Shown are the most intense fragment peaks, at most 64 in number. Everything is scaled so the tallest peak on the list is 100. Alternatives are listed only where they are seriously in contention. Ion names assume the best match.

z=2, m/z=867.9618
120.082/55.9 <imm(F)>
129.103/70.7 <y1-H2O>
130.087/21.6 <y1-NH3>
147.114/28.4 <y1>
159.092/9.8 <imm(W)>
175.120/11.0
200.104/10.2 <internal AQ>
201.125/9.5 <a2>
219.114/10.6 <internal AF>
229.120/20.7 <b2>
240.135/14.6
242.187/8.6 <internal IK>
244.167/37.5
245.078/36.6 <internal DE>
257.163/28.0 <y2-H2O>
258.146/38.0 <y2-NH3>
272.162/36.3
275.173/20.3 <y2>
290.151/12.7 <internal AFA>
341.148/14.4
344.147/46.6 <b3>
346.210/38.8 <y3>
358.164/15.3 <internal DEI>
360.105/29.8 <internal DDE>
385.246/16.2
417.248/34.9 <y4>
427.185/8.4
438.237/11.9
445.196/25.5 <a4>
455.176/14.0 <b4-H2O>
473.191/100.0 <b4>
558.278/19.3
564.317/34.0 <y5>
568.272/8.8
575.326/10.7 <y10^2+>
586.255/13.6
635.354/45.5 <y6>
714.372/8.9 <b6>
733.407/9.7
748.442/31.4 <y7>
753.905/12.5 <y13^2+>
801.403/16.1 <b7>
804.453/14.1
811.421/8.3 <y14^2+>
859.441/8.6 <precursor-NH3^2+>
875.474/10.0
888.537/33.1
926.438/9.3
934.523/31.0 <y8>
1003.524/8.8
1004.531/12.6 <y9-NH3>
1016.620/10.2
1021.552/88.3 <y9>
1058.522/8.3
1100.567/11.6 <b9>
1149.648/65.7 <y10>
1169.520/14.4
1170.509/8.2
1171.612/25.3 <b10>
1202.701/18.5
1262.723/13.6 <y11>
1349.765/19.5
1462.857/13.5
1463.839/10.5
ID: LDDEIKSWLAFAAQK
Confidence in the match: near certain
Mods: none | Chemical formula: C80H123N19O24 | Bond coverage: 14 of 14 | From protein: 5-methyltetrahydropteroyltriglutamate--homocysteine methyltransferase 1 (MS1, O50008) | Precursor neutral mass: 1733.909 Da | Residues whose order the peaks leave open: none

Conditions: organism=Arabidopsis thaliana. Sample conditions: strain: Col-0; genotype: wild type; material: seedlings (cotyledons); treatment: lincomycin; time: 6 days after sowing; extract: soluble protein fraction. Enzyme: trypsin. MS used: Q Exactive.